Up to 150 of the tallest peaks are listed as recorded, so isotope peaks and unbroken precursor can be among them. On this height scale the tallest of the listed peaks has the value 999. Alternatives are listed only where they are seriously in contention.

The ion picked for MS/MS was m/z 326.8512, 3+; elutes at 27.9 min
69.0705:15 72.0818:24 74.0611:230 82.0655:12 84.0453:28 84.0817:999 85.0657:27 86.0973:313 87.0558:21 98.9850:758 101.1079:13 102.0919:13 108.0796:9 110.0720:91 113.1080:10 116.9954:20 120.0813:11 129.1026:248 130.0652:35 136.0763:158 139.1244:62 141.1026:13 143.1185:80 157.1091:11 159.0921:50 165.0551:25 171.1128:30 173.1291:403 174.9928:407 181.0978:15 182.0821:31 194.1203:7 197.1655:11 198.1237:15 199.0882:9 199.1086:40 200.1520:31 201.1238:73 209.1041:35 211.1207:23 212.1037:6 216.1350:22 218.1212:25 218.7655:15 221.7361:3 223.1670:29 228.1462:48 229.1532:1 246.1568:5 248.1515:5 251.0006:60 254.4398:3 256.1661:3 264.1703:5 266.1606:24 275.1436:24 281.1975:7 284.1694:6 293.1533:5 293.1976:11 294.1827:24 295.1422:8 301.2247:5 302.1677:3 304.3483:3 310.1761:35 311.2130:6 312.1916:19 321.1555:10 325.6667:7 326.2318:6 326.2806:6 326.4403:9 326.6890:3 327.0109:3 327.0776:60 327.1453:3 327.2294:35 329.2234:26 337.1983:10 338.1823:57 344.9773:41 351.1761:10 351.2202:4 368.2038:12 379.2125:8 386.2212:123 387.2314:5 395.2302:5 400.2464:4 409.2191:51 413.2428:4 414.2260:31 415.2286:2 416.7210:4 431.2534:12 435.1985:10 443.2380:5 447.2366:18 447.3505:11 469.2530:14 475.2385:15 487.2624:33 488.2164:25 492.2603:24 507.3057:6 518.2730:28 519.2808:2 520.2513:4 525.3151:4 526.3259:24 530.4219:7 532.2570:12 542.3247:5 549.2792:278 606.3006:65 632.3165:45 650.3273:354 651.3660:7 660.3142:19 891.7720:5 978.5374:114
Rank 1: KSITNPRY, probability 99%
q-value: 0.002 | Protein: DNA-directed RNA polymerase I subunit RPA1 (POLR1A, O95602) | Residues: 31-38
Ions assigned:
- immonium T, 74.06
- immonium K-17, 84.08
- immonium L/I, 86.10
- immonium N, 87.06
- a1, 101.11
- immonium Y, 136.08
- y1, 182.08
- b2-18, 198.12
- b2-17, 199.11
- b2, 216.14
- y3^2, 218.12
- y4^2, 275.14
- a3, 301.22
- b3-17, 312.19
- y2-17, 321.16
- b3, 329.22
- y2, 338.18
- internal-NPR, 368.20
- b4-17, 413.24
- y7-18^2, 416.72
- internal-TNPR, 469.25
- y4-17, 532.26
- y4, 549.28
- y5-18, 632.32
- y5, 650.33
- precursor, 978.54

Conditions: Sample: Homo sapiens. Sample conditions: extract: MHC class I immunoprecipitated peptides. A protease was not used on the sample before the peptides were measured. The mass spectrometer used for acquisition was orbitrap.